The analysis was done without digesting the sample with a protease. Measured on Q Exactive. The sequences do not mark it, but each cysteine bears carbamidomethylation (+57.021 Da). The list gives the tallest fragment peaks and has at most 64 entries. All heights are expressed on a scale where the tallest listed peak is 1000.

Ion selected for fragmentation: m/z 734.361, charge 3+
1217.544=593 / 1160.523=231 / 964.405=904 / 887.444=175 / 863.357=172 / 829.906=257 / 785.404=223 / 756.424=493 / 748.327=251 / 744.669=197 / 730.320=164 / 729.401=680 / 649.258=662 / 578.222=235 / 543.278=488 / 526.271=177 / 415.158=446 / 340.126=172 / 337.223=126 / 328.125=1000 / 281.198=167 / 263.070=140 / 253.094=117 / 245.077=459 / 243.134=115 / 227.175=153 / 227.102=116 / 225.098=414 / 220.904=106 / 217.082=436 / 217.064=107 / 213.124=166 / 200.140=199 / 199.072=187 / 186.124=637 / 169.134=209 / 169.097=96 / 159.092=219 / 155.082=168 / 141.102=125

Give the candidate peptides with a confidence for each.
DEGKLLEAKGPVTDVAYSHDG
ID confidence: high, 99%
Other candidates: n/a

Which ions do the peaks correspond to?
328.125: y(3) | 964.405: y(9) | 649.258: y(6) | 186.124: internal GK | 1217.544: y(12) | 543.278: b(5) | 245.077: b(2) | 415.158: y(4) | 217.082: a(2) | 225.098: internal SH | 829.906: y(16)++ | 748.327: y(7) | 578.222: y(5) | 1160.523: y(11) | 785.404: b(7) | 200.140: internal AK | 340.126: internal SHD | 863.357: y(8) | 155.082: internal GP | 730.320: y(7)-H2O | 227.175: internal LL | 253.094: internal HD | 243.134: internal LE

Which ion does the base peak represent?
Assignment for m/z 328.125: y(3), i.e. the last 3 residues (HDG), charge 1+.

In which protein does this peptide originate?
WD repeat-containing protein 1 (Wdr1, O88342, Mus musculus), residues 481 to 501.

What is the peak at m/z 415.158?
m/z 415.158 = y(4); the last 4 residues (SHDG), charge 1+.

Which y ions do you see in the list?
y3, y4, y5, y6, y7, y8, y9, y11, y12 and y16.